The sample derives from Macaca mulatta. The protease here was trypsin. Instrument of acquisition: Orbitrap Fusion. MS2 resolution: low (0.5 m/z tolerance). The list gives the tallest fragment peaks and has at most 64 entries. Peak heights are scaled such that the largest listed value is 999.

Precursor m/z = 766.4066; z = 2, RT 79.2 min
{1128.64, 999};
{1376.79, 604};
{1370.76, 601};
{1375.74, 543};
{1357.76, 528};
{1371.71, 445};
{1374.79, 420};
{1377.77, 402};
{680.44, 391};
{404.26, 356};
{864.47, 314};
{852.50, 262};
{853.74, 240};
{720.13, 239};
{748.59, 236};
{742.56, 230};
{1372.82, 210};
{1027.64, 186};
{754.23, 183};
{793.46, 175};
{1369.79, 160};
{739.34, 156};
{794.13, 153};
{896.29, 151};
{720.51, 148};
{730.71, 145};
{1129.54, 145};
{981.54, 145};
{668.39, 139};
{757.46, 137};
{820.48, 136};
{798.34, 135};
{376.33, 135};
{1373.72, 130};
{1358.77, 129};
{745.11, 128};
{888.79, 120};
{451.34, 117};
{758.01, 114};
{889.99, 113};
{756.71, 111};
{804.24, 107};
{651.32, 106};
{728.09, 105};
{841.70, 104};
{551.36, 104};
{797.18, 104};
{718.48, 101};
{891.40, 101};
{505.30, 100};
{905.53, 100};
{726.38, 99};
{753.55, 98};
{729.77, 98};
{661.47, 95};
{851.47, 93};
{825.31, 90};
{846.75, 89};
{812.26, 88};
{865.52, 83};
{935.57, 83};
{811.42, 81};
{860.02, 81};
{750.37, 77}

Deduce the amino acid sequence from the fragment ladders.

The precursor ion at m/z 766.4066 carries charge 2+, so its neutral mass is 1530.799 Da.

y series, C-terminal residue first, counted from water plus a proton (19.018):
y(n) 505.30: +486.28 = unidentified residues
y(n) 668.39: +163.09 = Y
y(n) 739.34: +70.95 = A
y(n) 852.50: +113.16 = L/I
y(n) 981.54: +129.04 = E
y(n) 1128.64: +147.10 = F
From: last y ion; to: whole peptide (MH+); difference: 403.17 = V with the terminal +304.21

b series | from N-terminus | start H+ (1.007):
b1 404.26: +403.25 = V with the terminal +304.21
b2 551.36: +147.10 = F
b3 680.44: +129.08 = E
b4 793.46: +113.02 = L/I
b5 864.47: +71.01 = A
b6 1027.64: +163.17 = Y
b(n) 1357.76: +330.12 = unidentified residues
From the last b ion to the whole peptide (MH+, less water): 156.04 = R

Partial sequence: [TMTpro]-VFELAY<gap 330.12>R. Any L could be I.

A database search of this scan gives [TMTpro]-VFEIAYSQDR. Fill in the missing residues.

SQD weighs 330.118, for the gap of 330.12.
Peptide mass: 1530.800 Da (calculated).

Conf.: 0.99
Annotated peaks: 376.33: a1; 404.26: b1; 505.30: y4; 551.36: b2; 651.32: y5-NH3; 668.39: y5; 680.44: b3; 739.34: y6; 757.46: p-H2O++; 793.46: b4; 852.50: y7; 864.47: b5; 865.52: b5 iso1; 981.54: y8; 1027.64: b6; 1128.64: y9; 1129.54: y9 iso1; 1357.76: b9; 1358.77: b9 iso1